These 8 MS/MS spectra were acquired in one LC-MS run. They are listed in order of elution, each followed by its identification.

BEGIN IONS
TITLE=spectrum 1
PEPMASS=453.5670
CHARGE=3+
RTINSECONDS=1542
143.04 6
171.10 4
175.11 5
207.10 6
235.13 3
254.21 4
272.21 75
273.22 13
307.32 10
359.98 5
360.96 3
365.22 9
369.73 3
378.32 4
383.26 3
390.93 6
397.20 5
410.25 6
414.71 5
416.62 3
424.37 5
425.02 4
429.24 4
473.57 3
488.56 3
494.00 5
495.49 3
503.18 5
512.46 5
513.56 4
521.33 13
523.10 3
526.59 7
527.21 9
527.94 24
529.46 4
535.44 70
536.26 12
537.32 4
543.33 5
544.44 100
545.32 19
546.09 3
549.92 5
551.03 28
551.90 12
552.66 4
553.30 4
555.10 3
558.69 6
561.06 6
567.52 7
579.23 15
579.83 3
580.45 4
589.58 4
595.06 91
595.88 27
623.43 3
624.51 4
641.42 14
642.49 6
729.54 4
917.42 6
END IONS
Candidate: GLSNRIPM[Oxidation]SDPR [0.99]
Formula: C55H95N19O19S | Explained intensity: 54%
Labelled peaks:
* 175.11 = y1
* 272.21 = y2
* 551.03 = y9++
* 595.06 = y10++
* 171.10 = b2
* 641.42 = b6
* 369.73 = b7++
* 544.44 = b10++
* 254.21 = y2-H2O
* 535.44 = b10-H2O++
* 642.49 = b6 13C

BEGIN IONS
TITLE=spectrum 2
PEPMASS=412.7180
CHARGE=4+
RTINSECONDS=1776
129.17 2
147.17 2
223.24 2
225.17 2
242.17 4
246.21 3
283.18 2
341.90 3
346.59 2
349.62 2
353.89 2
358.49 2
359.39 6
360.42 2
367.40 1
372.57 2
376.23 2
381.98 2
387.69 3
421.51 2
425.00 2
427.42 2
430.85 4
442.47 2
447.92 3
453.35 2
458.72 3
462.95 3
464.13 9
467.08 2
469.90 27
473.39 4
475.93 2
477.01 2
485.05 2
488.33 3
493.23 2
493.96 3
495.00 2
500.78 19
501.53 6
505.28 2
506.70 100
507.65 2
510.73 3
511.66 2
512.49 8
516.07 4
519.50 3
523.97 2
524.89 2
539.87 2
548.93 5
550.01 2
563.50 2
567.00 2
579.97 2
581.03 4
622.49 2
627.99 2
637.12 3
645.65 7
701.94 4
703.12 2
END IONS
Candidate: LQYFKDHNNEIVK [0.99]
Formula: C75H114N20O22 | Explained intensity: 55%
Labelled peaks:
* 147.17 = y1
* 246.21 = y2
* 359.39 = y3
* 488.33 = y4
* 548.93 = y9++
* 469.90 = y11+++
* 512.49 = y12+++
* 242.17 = b2
* 523.97 = b8++
* 581.03 = b9++
* 701.94 = b11++
* 225.17 = b2-NH3
* 506.70 = y12-H2O+++ or y12-NH3+++
* 360.42 = y3 13C

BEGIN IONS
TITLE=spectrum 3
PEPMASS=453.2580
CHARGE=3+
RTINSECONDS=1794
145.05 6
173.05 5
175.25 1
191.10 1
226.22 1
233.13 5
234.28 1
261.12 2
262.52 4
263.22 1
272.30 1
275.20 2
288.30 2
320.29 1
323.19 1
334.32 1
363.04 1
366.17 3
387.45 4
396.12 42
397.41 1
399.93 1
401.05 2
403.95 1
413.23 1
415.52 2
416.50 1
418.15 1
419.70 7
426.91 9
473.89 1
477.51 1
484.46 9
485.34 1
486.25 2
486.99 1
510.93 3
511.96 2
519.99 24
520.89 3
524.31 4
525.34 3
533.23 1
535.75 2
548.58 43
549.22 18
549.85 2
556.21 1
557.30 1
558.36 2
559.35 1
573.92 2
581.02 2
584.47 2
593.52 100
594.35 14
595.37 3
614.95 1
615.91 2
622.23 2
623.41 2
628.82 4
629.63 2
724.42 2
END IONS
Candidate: TAFADKTVHVLR [0.99]
Formula: C61H100N18O17 | Explained intensity: 55%
Labelled peaks:
* 387.45 = y3
* 524.31 = y4
* 623.41 = y5
* 724.42 = y6
* 426.91 = y7++
* 484.46 = y8++
* 519.99 = y9++
* 593.52 = y10++
* 396.12 = y10+++
* 628.82 = y11++
* 173.05 = b2

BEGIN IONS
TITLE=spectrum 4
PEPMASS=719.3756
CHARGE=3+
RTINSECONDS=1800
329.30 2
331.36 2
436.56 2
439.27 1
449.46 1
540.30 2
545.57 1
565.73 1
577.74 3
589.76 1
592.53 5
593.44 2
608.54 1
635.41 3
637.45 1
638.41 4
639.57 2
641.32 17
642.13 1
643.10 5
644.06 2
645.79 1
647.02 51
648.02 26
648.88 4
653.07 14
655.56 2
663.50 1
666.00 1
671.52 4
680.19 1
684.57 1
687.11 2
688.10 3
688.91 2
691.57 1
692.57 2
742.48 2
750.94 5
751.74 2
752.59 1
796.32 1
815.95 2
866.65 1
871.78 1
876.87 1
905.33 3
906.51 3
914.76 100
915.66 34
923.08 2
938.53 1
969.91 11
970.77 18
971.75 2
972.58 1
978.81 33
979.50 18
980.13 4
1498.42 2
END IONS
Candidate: TVQPTETDTPKSPTQTIPSK [0.90]
Formula: C92H154N24O35 | Explained intensity: 56%
Labelled peaks:
* 592.53 = y11++
* 643.10 = y12++
* 750.94 = y14++
* 577.74 = y16+++
* 914.76 = y17++
* 978.81 = y18++
* 653.07 = y18+++
* 329.30 = b3
* 655.56 = y6-H2O
* 638.41 = b6-H2O
* 647.02 = y18-H2O+++ or y18-NH3+++
* 969.91 = y18-H2O++ or y18-NH3++
* 639.57 = b6-H2O 13C

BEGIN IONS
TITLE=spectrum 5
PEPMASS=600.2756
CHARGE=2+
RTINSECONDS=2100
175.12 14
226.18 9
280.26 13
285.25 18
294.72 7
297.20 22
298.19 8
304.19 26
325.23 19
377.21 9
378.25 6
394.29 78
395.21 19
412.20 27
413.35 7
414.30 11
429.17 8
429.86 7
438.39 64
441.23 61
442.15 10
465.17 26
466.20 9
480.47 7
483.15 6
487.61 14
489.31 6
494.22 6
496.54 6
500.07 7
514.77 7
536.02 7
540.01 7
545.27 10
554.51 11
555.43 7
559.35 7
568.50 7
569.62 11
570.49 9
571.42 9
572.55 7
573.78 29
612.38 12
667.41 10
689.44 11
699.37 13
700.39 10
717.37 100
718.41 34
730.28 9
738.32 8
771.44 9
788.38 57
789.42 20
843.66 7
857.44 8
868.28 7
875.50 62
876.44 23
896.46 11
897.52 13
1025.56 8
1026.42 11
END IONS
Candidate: [Gln->pyro-Glu]-QNVSAEFHER [0.99]
Formula: C51H74N16O18 | Explained intensity: 65%
Labelled peaks:
* 175.12 = y1
* 304.19 = y2
* 441.23 = y3
* 717.37 = y5
* 788.38 = y6
* 875.50 = y7
* 438.39 = y7++
* 226.18 = b2
* 325.23 = b3
* 412.20 = b4
* 483.15 = b5
* 612.38 = b6
* 896.46 = b8
* 1025.56 = b9
* 699.37 = y5-H2O
* 857.44 = y7-H2O
* 394.29 = b4-H2O
* 465.17 = b5-H2O
* 297.20 = a3
* 413.35 = b4 13C
* 442.15 = y3 13C
* 718.41 = y5 13C
* 789.42 = y6 13C
* 876.44 = y7 13C

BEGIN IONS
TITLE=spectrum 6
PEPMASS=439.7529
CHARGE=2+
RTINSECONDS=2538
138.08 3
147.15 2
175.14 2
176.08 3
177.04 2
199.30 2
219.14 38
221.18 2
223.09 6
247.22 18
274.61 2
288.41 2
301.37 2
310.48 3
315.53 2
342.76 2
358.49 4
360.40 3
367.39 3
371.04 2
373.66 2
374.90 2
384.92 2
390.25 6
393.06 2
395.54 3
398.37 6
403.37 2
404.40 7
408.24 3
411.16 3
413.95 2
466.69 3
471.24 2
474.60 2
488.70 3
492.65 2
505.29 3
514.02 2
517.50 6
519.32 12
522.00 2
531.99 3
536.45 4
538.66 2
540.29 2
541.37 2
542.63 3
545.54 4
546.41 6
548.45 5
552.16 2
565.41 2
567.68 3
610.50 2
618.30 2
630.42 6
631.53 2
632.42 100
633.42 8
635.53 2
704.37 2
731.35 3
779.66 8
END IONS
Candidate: VFLDSGIK [0.95]
Formula: C41H67N9O12 | Explained intensity: 55%
Labelled peaks:
* 404.40 = y4
* 519.32 = y5
* 632.42 = y6
* 779.66 = y7
* 247.22 = b2
* 360.40 = b3
* 219.14 = a2
* 633.42 = y6 13C

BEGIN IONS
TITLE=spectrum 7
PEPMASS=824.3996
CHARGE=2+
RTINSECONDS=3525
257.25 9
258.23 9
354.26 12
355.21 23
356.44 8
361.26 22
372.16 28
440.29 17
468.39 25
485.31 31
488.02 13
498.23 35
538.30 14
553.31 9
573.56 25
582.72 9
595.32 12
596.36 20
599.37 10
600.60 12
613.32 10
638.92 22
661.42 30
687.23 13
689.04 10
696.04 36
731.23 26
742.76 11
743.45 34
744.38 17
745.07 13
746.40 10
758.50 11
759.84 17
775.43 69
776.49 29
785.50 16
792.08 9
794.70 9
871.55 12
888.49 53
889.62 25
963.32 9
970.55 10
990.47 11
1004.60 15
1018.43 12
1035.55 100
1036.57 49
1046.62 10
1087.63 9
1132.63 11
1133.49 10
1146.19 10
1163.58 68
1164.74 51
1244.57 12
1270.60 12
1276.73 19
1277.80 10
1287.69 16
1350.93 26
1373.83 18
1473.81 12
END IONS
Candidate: C[Carbamidomethyl]PNLQFINYHWR [0.99]
Formula: C76H106N22O18S | Explained intensity: 63%
Labelled peaks:
* 361.26 = y2
* 498.23 = y3
* 661.42 = y4
* 775.43 = y5
* 888.49 = y6
* 1035.55 = y7
* 1163.58 = y8
* 1276.73 = y9
* 638.92 = y9++
* 696.04 = y10++
* 258.23 = b2
* 372.16 = b3
* 485.31 = b4
* 613.32 = b5
* 1287.69 = b10
* 1473.81 = b11
* 354.26 = b3-H2O
* 355.21 = b3-NH3
* 595.32 = b5-H2O
* 596.36 = b5-NH3
* 970.55 = b8-NH3
* 1132.63 = b9-H2O
* 1270.60 = b10-NH3
* 776.49 = y5 13C
* 889.62 = y6 13C
* 1036.57 = y7 13C
* 1133.49 = b9-H2O 13C
* 1164.74 = y8 13C
* 1277.80 = y9 13C

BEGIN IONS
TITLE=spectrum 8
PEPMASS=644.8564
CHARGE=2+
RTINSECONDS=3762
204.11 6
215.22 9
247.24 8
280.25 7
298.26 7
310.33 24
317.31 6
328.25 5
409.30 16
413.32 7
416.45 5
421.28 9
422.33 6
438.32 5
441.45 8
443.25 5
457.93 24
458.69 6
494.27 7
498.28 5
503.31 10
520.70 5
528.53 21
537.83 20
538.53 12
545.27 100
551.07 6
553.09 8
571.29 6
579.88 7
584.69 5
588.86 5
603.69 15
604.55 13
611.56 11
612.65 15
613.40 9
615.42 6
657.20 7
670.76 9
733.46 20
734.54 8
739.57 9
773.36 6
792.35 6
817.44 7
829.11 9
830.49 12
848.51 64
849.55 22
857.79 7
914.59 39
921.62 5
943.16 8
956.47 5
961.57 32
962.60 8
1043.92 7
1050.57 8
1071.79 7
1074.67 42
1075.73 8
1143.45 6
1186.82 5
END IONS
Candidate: LTLLDTEDALGK [0.99]
Formula: C56H97N13O21 | Explained intensity: 39%
Labelled peaks:
* 204.11 = y2
* 317.31 = y3
* 503.31 = y5
* 733.46 = y7
* 848.51 = y8
* 961.57 = y9
* 1074.67 = y10
* 537.83 = y10++
* 215.22 = b2
* 328.25 = b3
* 441.45 = b4
* 615.42 = y6-NH3
* 830.49 = y8-H2O
* 310.33 = b3-H2O
* 413.32 = a4
* 734.54 = y7 13C
* 849.55 = y8 13C
* 962.60 = y9 13C
* 1075.73 = y10 13C

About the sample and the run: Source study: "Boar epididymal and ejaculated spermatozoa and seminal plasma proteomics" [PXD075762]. The biological source of the sample is Sus scrofa domesticus. Sample conditions: strain: Pietrain; material: ejaculated spermatozoa; health: mature fertile; fraction: gel band 3; extract: SDS extraction, SDS-PAGE in-gel tryptic digest. The protease here was trypsin. Acquisition: CID on LTQ Orbitrap Velos. Fragment m/z values are accurate only to about 0.5.